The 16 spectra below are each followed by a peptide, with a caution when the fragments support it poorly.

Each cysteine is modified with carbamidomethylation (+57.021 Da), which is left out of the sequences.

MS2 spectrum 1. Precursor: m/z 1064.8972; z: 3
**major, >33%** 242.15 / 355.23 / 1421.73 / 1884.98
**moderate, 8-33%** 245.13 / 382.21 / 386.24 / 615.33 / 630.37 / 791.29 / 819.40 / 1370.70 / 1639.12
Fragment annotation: 242.15 is b3 | 355.23 is b4 | 1421.73 is y13
Peptide: GALIVSAEVLPTASPHVEPGPPDEEVIELAR, weak, 60%; else something else, weak, 40%

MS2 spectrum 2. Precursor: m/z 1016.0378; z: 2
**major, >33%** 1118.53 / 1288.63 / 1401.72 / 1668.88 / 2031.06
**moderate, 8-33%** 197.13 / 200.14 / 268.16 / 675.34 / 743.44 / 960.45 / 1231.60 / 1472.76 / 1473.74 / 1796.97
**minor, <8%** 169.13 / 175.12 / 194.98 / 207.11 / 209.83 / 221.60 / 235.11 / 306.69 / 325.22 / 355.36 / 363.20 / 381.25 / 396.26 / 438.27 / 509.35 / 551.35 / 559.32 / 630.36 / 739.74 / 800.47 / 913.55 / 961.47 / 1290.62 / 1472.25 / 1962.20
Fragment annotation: 169.13 is int PV-CO | 175.12 is y1 | 197.13 is int PV | 200.14 is int AK | 207.11 is a2 | 235.11 is b2 | 268.16 is int PVA | 325.22 is int KPV | 363.20 is b3 | 381.25 is int PVAL | 396.26 is int AKPV | 438.27 is int PVALG | 551.35 is int PVALGI | 559.32 is b5 | 630.36 is b6 | 675.34 is y6 | 743.44 is b7 | 800.47 is b8 | 913.55 is b9 | 960.45 is y9 | 1118.53 is y11 | 1231.60 is y12 | 1288.63 is y13 | 1401.72 is y14 | 1472.76 is y15 | 1668.88 is y17 | 1796.97 is y18 | 2031.06 is parent
Peptide: YAKPVALGITGPGMTAEQAR, very strong, 99%
Calculated mass: 2030.0619 Da | Matched intensity: 93%

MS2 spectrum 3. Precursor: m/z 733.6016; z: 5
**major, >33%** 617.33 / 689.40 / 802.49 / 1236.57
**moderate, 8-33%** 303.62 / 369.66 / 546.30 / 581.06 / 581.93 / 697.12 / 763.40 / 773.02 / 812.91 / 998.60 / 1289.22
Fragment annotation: 689.40 is y6 | 763.40 is b7 | 802.49 is y7 | 812.91 is b15(2+) | 998.60 is y9
Peptide: KTPHIADMRPGGTYVMLDLDKIGGVPVIMNALLK, weak, 60%; else something else, weak, 40%

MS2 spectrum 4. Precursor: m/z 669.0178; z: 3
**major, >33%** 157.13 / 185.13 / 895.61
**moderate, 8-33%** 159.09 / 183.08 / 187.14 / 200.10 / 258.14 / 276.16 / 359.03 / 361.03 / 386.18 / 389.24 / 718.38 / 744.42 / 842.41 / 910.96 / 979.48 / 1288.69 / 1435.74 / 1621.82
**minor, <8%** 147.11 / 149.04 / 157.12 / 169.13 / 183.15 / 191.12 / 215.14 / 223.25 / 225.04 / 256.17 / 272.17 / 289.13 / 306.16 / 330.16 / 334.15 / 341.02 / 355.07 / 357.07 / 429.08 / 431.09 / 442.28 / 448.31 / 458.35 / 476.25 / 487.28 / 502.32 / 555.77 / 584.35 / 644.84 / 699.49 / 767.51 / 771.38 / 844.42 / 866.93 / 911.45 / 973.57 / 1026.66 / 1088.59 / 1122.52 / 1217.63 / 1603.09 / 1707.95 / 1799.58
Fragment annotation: 147.11 is y1 | 157.13 is a2 | 159.09 is imm. W | 185.13 is b2 | 200.10 is int AQ | 256.17 is b3 | 258.14 is y2-H2O | 276.16 is y2 | 306.16 is int WF-CO | 334.15 is int WF | 386.18 is int AQW | 389.24 is y3 | 487.28 is y8(2+) | 502.32 is y4 | 644.84 is y11(2+) | 718.38 is y12(2+) | 744.42 is y6 | 771.38 is b7-NH3 | 866.93 is y14-NH3(2+) | 910.96 is y15(2+) | 973.57 is y8 | 1088.59 is y9 | 1217.63 is y10 | 1435.74 is y12 | 1621.82 is y13
Peptide: AIAQWFAEDTKNQIIEK, very strong, 99%
Calculated mass: 2004.0316 Da | Matched intensity: 56%

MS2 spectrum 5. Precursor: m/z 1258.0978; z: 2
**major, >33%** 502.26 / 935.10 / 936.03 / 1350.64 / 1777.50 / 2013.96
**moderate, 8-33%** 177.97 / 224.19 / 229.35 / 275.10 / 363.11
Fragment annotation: 502.26 is y5 | 2013.96 is b21
Peptide: LTVVNDDSAIHTATSGTGASDPNSGK, weak, 60%; else something else, weak, 40%

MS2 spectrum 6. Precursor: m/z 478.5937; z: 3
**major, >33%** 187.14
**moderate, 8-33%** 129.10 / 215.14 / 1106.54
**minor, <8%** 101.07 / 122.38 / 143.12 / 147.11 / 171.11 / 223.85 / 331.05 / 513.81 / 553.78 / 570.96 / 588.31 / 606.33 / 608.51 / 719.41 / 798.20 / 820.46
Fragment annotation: 129.10 is y1-H2O | 143.12 is int IG-CO | 147.11 is y1 | 171.11 is int IG | 187.14 is a2 | 215.14 is b2 | 553.78 is y11(2+) | 588.31 is y5-H2O | 606.33 is y5 | 719.41 is y6 | 820.46 is y7 | 1106.54 is y11
Peptide: TLIGGGDTLEAMKK, strong, 90%
Calculated mass: 1432.7596 Da | Matched intensity: 89%

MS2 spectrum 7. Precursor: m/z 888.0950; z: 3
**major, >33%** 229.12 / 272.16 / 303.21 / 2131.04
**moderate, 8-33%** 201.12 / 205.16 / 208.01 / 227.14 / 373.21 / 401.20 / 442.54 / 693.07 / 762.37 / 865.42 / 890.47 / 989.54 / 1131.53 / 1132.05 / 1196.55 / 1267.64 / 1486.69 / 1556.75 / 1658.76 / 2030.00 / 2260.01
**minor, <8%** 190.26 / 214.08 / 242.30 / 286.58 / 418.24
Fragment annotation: 201.12 is int SL | 229.12 is int VE | 272.16 is b3 | 303.21 is y2 | 373.21 is a4 | 401.20 is b4 | 418.24 is y3 | 762.37 is y6 | 890.47 is y7 | 989.54 is y8 | 1131.53 is y20(2+) | 1267.64 is y10 | 1556.75 is y13 | 2030.00 is y18 | 2131.04 is y19
Peptide: TAVEMTTSLATASMYDVKSQEDKR, strong, 90%
Calculated mass: 2661.2626 Da | Matched intensity: 74%

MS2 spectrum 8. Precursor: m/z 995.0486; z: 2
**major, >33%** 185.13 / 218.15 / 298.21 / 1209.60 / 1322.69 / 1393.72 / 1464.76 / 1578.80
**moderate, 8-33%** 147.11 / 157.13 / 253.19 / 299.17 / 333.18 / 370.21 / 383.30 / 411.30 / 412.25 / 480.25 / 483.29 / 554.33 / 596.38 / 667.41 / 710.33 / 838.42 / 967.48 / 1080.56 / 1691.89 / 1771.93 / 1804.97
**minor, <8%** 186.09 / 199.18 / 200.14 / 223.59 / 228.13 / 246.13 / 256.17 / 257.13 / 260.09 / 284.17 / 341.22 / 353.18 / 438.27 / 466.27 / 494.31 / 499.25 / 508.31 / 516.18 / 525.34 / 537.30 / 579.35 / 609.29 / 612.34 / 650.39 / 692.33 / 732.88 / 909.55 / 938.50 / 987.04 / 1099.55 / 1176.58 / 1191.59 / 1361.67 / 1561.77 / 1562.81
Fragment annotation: 147.11 is y1 | 157.13 is a2 | 185.13 is b2 | 186.09 is int NA | 200.14 is y2-H2O | 218.15 is y2 | 228.13 is int IN | 256.17 is int AAL | 257.13 is int NAA | 298.21 is b3 | 299.17 is int INA | 333.18 is y3 | 341.22 is int LIN | 370.21 is int INAA | 383.30 is a4 | 411.30 is b4 | 412.25 is int ALIN | 480.25 is y4 | 508.31 is b5-NH3 | 525.34 is b5 | 579.35 is b6-NH3 | 596.38 is b6 | 609.29 is y5 | 650.39 is b7-NH3 | 667.41 is b7 | 692.33 is y6-H2O | 710.33 is y6 | 732.88 is y13(2+) | 909.55 is b9 | 938.50 is y17(2+) | 967.48 is y8 | 1080.56 is y9 | 1191.59 is y10-H2O | 1209.60 is y10 | 1322.69 is y11 | 1393.72 is y12 | 1464.76 is y13 | 1561.77 is y14-NH3 | 1578.80 is y14 | 1691.89 is y15 | 1804.97 is y16
Peptide: IALINAALEIEKTEFDAK, very strong, 99%
Calculated mass: 1988.0830 Da | Matched intensity: 84%

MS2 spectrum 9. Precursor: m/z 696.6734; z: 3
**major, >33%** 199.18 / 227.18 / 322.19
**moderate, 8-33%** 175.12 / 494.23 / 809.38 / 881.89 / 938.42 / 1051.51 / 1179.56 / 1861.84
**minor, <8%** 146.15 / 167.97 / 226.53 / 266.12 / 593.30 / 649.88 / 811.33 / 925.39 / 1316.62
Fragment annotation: 175.12 is y1 | 199.18 is a2 | 227.18 is b2 | 266.12 is int HQ | 322.19 is y2 | 494.23 is y4 | 593.30 is y5 | 809.38 is y7 | 881.89 is y15(2+) | 938.42 is y8 | 1051.51 is y9 | 1179.56 is y10 | 1316.62 is y11 | 1861.84 is y16
Peptide: LLVMDEAHQIESEVGDFR, very strong, 99%
Calculated mass: 2086.9994 Da | Matched intensity: 94%

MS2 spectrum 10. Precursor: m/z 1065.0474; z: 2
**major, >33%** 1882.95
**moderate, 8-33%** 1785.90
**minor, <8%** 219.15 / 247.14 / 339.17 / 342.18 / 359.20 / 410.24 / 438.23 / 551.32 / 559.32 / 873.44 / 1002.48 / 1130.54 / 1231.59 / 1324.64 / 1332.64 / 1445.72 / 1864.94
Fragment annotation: 219.15 is a2 | 247.14 is b2 | 339.17 is int PPGS | 342.18 is y3-NH3 | 359.20 is y3 | 438.23 is int PPGSV | 551.32 is int PPGSVI | 559.32 is y5 | 873.44 is y8 | 1002.48 is y9 | 1130.54 is y10 | 1231.59 is y11 | 1332.64 is y12 | 1445.72 is y13 | 1785.90 is y17 | 1864.94 is y18-H2O | 1882.95 is y18
Peptide: FVPPGSVITTQEQADSLPSR, very strong, 99%
Calculated mass: 2128.0800 Da | Matched intensity: 97%

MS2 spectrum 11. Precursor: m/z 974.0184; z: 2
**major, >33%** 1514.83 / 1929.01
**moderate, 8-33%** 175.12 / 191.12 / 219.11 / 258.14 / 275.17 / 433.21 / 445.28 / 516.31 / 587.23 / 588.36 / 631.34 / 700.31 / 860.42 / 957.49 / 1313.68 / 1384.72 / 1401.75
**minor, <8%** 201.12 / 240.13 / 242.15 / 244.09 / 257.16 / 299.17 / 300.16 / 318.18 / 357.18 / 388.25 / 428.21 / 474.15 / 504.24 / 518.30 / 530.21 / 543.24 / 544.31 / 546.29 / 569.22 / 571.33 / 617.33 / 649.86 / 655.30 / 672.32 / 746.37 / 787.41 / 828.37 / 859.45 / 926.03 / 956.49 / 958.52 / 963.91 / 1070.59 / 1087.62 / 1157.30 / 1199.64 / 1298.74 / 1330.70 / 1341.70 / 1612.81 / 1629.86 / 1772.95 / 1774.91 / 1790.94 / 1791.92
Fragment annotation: 175.12 is y1 | 191.12 is a2 | 201.12 is int LS | 219.11 is b2 | 240.13 is int GLS-H2O | 244.09 is int NE | 258.14 is int GLS | 299.17 is int IAN | 318.18 is b3 | 357.18 is int NEI | 428.21 is int IANE | 433.21 is b4 | 518.30 is a5 | 544.31 is y10(2+) | 546.29 is b5 | 571.33 is y5-NH3 | 588.36 is y5 | 617.33 is b6 | 787.41 is y7-NH3 | 860.42 is b8 | 956.49 is b9-NH3 | 1070.59 is y10-NH3 | 1087.62 is y10 | 1199.64 is y11-NH3 | 1313.68 is y12-NH3 | 1330.70 is y12 | 1384.72 is y13-NH3 | 1401.75 is y13 | 1514.83 is y14 | 1612.81 is y15-NH3 | 1629.86 is y15
Peptide: AFVDIANEIGLSESAVRR, strong, 90%
Calculated mass: 1946.0221 Da | Matched intensity: 58%

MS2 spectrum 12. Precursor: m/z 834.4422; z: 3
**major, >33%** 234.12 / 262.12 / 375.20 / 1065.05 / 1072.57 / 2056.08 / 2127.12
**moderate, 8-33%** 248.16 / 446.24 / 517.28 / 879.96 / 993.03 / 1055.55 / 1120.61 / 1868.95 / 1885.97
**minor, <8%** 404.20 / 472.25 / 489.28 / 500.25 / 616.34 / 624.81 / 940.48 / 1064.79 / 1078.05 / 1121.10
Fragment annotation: 234.12 is a2 | 248.16 is y2 | 262.12 is b2 | 375.20 is b3 | 446.24 is b4 | 489.28 is a5 | 500.25 is b5-NH3 | 517.28 is b5 | 616.34 is b6 | 993.03 is y19(2+) | 1055.55 is y10-NH3 | 1072.57 is y10 | 1078.05 is b21(2+) | 1120.61 is y22(2+) | 1868.95 is b18 | 1885.97 is y18 | 2056.08 is y20 | 2127.12 is y21
Peptide: NFIAAVQGKENSAVPARDATNVTK, strong, 90%
Calculated mass: 2500.3034 Da | Matched intensity: 89%

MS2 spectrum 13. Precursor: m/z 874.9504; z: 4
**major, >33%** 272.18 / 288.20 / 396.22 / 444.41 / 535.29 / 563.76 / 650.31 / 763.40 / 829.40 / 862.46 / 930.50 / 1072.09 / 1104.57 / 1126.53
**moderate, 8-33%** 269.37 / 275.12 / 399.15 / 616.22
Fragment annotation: 535.29 is y5 | 563.76 is b11(2+) | 650.31 is y6 | 763.40 is y7 | 829.40 is b8 | 862.46 is y8 | 1126.53 is b11
Peptide: GFM[Oxidation]IGHVAPEAMVGGPIALVKEGDEIVIDTATSR, weak, 60%; else something else, weak, 40%

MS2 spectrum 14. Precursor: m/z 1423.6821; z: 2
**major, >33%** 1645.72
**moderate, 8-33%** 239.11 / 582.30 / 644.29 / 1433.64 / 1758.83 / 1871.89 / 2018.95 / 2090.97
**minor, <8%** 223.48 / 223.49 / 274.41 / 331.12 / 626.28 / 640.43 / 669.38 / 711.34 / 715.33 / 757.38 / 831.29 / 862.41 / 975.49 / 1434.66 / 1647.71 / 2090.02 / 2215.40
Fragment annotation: 331.12 is b3 | 582.30 is y4 | 626.28 is b6-H2O | 644.29 is b6 | 711.34 is y5 | 757.38 is b7 | 975.49 is b9 | 1433.64 is y11 | 1645.72 is y13 | 1758.83 is y14 | 1871.89 is y15 | 2018.95 is y16 | 2090.02 is y17
Peptide: SQDIEAIAFILPDGEMYIEEPFYR, strong, 90%
Calculated mass: 2845.3520 Da | Matched intensity: 79%

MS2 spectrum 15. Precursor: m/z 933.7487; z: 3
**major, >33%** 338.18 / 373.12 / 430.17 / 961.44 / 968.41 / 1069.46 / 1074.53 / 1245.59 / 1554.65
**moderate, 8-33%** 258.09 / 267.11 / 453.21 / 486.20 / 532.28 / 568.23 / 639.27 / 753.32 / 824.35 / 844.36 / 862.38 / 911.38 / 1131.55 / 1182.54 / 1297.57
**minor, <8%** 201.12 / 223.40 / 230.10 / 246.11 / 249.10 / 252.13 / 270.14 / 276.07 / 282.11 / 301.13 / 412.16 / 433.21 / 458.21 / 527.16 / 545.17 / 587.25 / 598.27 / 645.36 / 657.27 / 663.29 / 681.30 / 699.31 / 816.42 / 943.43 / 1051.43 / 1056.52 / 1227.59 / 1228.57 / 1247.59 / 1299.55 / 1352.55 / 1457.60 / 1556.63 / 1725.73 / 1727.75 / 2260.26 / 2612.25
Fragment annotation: 230.10 is int PC-CO | 246.11 is int TGS | 249.10 is b2-H2O | 252.13 is int PAT-H2O | 258.09 is int PC | 267.11 is b2 | 270.14 is int PAT | 276.07 is int CD | 301.13 is int HY | 338.18 is y2 | 373.12 is int PCD | 412.16 is b3-H2O | 430.17 is b3 | 433.21 is int YPAT | 453.21 is y3 | 486.20 is int PCDI | 532.28 is int PATYV | 568.23 is y4 | 587.25 is int PCDIT | 598.27 is b5 | 639.27 is y5 | 645.36 is int PATYVI | 681.30 is b6-H2O | 699.31 is b6 | 753.32 is y6 | 824.35 is y7 | 844.36 is b7-H2O | 862.38 is b7 | 943.43 is b8-H2O | 961.44 is b8 | 968.41 is y9 | 1056.52 is b9-H2O | 1069.46 is y10 | 1074.53 is b9 | 1131.55 is b10 | 1182.54 is y11 | 1227.59 is b11-H2O | 1228.57 is b11-NH3 | 1245.59 is b11 | 1297.57 is y12 | 1457.60 is y13 | 1554.65 is y14 | 1725.73 is y16
Peptide: EHYPATYVIGNPCDITGSANADDYR, very strong, 99%
Calculated mass: 2798.2242 Da | Matched intensity: 93%

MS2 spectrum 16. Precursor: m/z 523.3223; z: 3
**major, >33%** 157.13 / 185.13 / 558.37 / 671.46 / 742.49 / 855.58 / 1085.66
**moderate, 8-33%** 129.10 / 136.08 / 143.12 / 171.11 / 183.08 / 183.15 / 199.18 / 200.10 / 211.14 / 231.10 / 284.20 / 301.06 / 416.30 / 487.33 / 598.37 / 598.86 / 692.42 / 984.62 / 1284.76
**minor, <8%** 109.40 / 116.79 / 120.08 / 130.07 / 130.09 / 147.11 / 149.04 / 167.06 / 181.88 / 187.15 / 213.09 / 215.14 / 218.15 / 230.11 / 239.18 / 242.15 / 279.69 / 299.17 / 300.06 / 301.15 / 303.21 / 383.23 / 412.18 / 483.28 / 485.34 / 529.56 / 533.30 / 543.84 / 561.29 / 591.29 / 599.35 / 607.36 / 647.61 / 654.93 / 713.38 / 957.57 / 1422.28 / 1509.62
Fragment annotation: 129.10 is y1-H2O | 130.09 is y1-NH3 | 143.12 is int AV-CO | 147.11 is y1 | 157.13 is a2 | 171.11 is int AV | 185.13 is b2 | 200.10 is int AQ | 213.09 is int TE-H2O | 230.11 is int QT | 231.10 is int TE | 242.15 is int AVA | 279.69 is y5(2+) | 284.20 is b3 | 299.17 is int VAQ | 301.15 is int AQT | 303.21 is y2 | 416.30 is y3 | 487.33 is y4 | 558.37 is y5 | 607.36 is y11(2+) | 671.46 is y6 | 692.42 is y13(2+) | 713.38 is b7 | 742.49 is y7 | 855.58 is y8 | 984.62 is y9 | 1085.66 is y10 | 1284.76 is y12
Peptide: LAVAQTELALAALRK, very strong, 99%
Calculated mass: 1566.9457 Da | Matched intensity: 77%

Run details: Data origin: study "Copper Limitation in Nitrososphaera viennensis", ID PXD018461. Source organism: Nitrososphaera viennensis EN76. Protease for the digest: trypsin. The spectra were recorded on Q Exactive Plus. Charge deconvolution was applied to those fragments whose charge was readable.